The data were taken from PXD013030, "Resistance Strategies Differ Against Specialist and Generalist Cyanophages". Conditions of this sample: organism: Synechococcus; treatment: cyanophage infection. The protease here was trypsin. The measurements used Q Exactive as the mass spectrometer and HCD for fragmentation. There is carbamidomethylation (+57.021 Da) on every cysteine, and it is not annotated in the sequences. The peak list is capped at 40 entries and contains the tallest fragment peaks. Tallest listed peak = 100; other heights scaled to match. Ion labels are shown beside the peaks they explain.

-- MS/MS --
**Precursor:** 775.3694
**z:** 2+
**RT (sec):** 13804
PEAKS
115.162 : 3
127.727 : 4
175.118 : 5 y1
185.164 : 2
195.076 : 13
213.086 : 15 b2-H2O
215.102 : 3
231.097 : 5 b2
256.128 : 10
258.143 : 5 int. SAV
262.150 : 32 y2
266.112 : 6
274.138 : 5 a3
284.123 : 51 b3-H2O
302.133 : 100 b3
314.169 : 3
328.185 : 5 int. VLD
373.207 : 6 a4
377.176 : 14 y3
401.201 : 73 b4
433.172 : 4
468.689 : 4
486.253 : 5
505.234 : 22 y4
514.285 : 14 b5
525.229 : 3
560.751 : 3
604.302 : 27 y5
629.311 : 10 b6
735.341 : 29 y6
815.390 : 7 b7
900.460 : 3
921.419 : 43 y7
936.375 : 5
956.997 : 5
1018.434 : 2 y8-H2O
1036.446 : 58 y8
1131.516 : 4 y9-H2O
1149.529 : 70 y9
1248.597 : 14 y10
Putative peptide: [+42.0106]-TSAVLDWMVQDSR (high, 99%)
PTMs: acetylation on the N-terminus
Calculated monoisotopic mass: 1548.7242 Da
Bond coverage: 11 of 12
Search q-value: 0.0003
Measured neutral mass: 1548.724 Da